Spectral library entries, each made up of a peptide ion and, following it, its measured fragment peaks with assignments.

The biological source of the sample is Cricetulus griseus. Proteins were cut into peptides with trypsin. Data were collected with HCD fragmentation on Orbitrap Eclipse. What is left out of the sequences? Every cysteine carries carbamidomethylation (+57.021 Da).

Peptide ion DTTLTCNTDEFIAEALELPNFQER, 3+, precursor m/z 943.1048
#1 201.087,14 (internal AE)
#2 215.139,5 (internal TL)
#3 243.134,4 (internal LE)
#4 272.124,6 (internal AEA)
#5 282.111,4
#6 300.118,10 (b3-H2O)
#7 314.171,6 (internal IAE)
#8 378.165,7
#9 385.208,3 (internal IAEA)
#10 395.694,8 (y6++)
#11 413.204,5 (b4-H2O)
#12 431.213,4 (b4)
#13 514.249,5 (b5-H2O)
#14 532.260,6 (b5)
#15 649.762,6
#16 706.304,12
#17 732.813,4
#18 741.819,11
#19 742.330,5
#20 773.353,4 (y6-NH3)
#21 790.381,100 (y6)
#22 806.347,5
#23 841.866,4
#24 903.466,34 (y7)
#25 1032.509,35 (y8)
#26 1100.617,6
#27 1119.570,5
#28 1145.593,18 (y9)
#29 1151.446,8 (b10)
#30 1178.589,7
#31 1179.575,4
#32 1216.628,11 (y10)
#33 1280.494,6 (b11-H2O)
#34 1298.508,16 (b11)
#35 1306.662,5
#36 1345.669,7 (y11)
#37 1393.592,5 (b12-H2O)
#38 1411.606,5 (b12)
#39 1415.736,6
#40 1416.696,9 (y12)
Conf.: 0.99

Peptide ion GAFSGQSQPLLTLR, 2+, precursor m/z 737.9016
#1 171.112,9
#2 175.119,26 (y1)
#3 183.148,9
#4 189.085,8
#5 235.106,11 (internal FS)
#6 242.148,11
#7 274.116,9
#8 276.131,13 (b3)
#9 288.201,11 (y2)
#10 363.163,10 (b4)
#11 389.251,26 (y3)
#12 502.328,12 (y4)
#13 703.381,9
#14 712.470,100 (y6)
#15 719.352,8
#16 728.396,8
#17 728.904,14 (precursor-H2O++)
#18 781.371,10
#19 806.393,14
#20 840.529,27 (y7)
#21 856.919,13
#22 904.433,8
#23 905.452,12
#24 910.403,16
#25 914.419,26
#26 927.562,67 (y8)
#27 928.554,23
#28 978.942,12
#29 1013.462,11
#30 1022.468,36
#31 1038.524,12
#32 1055.619,12 (y9)
#33 1056.606,13
#34 1057.578,8
#35 1112.638,44 (y10)
#36 1133.501,12
#37 1199.674,32 (y11)
#38 1200.657,11
#39 1232.614,8
#40 1252.634,10
Conf.: 0.99

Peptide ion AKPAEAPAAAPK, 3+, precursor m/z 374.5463
#1 120.080,19
#2 124.038,7
#3 129.102,66 (y1-H2O)
#4 130.086,10 (y1-NH3)
#5 136.075,8
#6 141.102,10
#7 147.112,12 (y1)
#8 167.081,9
#9 169.097,16
#10 175.119,19
#11 195.075,11
#12 240.134,16 (b5-H2O++)
#13 244.165,42 (y2)
#14 251.148,8
#15 261.661,8
#16 277.668,44 (y6++)
#17 286.009,21
#18 287.009,15
#19 288.007,24
#20 288.204,7
#21 298.139,15 (internal PAE)
#22 311.172,13 (internal APAA)
#23 315.204,9 (y3)
#24 325.170,7
#25 346.185,9
#26 356.069,100
#27 357.067,63
#28 358.067,65
#29 369.177,15 (internal PAEA)
#30 385.255,15
#31 386.238,13 (y4)
#32 455.227,8
#33 457.279,23 (y5)
#34 497.271,15 (b5)
#35 512.265,9
#36 525.266,7
#37 543.328,7
#38 554.329,26 (y6)
#39 611.398,11
#40 708.339,7
Conf.: 0.99

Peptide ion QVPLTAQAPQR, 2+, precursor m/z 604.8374
#1 129.101,28
#2 130.086,16
#3 147.112,34
#4 175.118,11 (y1)
#5 182.129,16
#6 183.113,22
#7 183.149,19
#8 200.103,9
#9 200.139,47 (a2)
#10 210.124,16 (b2-H2O)
#11 211.144,14
#12 221.104,8
#13 228.134,13 (b2)
#14 239.113,27
#15 249.097,14
#16 267.108,53
#17 278.153,36
#18 400.171,8
#19 400.228,9 (y3)
#20 409.179,12
#21 471.269,9 (y4)
#22 491.277,35 (y9++)
#23 586.304,8
#24 586.778,8
#25 595.288,14
#26 595.793,20
#27 670.362,18 (y6)
#28 719.341,10
#29 731.309,8
#30 739.394,10
#31 771.406,38 (y7)
#32 799.340,18
#33 817.350,23
#34 884.475,14
#35 912.414,11
#36 926.437,8
#37 930.419,10
#38 941.471,36
#39 981.542,100 (y9)
#40 1070.517,25
Conf.: 0.99